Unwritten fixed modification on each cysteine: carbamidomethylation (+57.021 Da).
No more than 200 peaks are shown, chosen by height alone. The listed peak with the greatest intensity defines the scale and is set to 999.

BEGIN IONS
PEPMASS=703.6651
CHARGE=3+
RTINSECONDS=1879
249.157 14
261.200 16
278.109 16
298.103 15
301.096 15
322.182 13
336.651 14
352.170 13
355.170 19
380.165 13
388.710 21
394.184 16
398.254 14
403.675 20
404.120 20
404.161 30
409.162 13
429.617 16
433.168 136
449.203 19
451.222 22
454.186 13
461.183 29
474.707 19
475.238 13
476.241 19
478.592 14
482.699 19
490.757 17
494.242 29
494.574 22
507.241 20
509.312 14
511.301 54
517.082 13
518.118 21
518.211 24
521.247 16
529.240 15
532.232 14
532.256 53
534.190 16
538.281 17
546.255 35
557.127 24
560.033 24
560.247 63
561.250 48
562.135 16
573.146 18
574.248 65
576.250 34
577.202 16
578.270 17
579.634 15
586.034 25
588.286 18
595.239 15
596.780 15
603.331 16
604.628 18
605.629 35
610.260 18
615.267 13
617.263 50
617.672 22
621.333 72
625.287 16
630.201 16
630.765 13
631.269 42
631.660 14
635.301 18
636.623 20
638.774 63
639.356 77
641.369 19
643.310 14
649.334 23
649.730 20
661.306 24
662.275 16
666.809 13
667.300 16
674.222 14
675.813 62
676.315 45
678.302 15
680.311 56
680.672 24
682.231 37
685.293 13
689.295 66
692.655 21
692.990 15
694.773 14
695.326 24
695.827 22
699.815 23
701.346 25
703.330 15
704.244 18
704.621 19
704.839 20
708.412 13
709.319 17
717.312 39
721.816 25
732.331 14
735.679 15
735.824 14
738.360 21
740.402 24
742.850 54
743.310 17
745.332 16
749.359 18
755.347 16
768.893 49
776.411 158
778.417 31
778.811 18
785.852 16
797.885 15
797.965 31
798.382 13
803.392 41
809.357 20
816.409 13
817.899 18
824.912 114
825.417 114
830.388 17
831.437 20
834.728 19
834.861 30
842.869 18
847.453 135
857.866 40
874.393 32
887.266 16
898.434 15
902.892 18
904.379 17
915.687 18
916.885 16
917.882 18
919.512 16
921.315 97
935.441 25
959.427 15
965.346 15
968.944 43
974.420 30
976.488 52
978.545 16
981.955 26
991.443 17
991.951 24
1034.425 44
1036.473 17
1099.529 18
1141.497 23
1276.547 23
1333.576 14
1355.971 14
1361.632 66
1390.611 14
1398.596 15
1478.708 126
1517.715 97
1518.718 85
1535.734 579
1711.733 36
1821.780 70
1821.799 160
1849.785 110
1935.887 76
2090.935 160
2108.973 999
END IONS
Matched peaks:
2108.973	precursor+
1535.734	y(13)+
1821.799	a(16)+
776.411	y(6)+
847.453	y(7)+
1478.708	y(12)+
824.912	y(14)++
825.417	y(14)++ isotope
1849.785	b(16)+
1517.715	y(13)-H2O+
1518.718	y(13)-H2O+ isotope
639.356	y(5)+
574.248	b(5)+
675.813	y(11)++
511.301	y(4)+
976.488	y(8)+
676.315	y(11)++ isotope
1034.425	b(9)+
631.269	b(6)+
546.255	a(5)+
874.393	b(8)+
404.161	internal-KDC
461.183	internal-GKDC
388.710	y(6)++
449.203	internal-DYIG
604.628	y(15)+++
538.281	y(9)++
916.885	b(16)-NH3++
298.103	b(3)+
1333.576	b(12)+
735.824	b(13)++
380.165	internal-HQN
816.409	y(14)-NH3++
666.809	y(11)-H2O++
Top hit: (-17.03)-QADYIGKDCVEAHQNHLK
P(correct): 0.99
Modifications: cyclisation to pyroglutamate on the N-terminus; Molecular formula: C90H137N27O30S; Precursor mass error: -0.5 ppm; Explained intensity: 48%; Backbone bonds with an ion: 13 of 17; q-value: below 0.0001; Protein: Fibrinogen alpha chain (fga, A0A8C9XMM1); Residues: 492-509; Observed mass: 2107.973 Da

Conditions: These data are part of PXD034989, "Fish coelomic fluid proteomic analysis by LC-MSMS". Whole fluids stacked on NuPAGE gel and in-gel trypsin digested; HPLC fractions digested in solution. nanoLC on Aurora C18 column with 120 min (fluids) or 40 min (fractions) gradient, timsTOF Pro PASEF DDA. Digestion enzyme: trypsin. Acquisition was done on timsTOF Pro.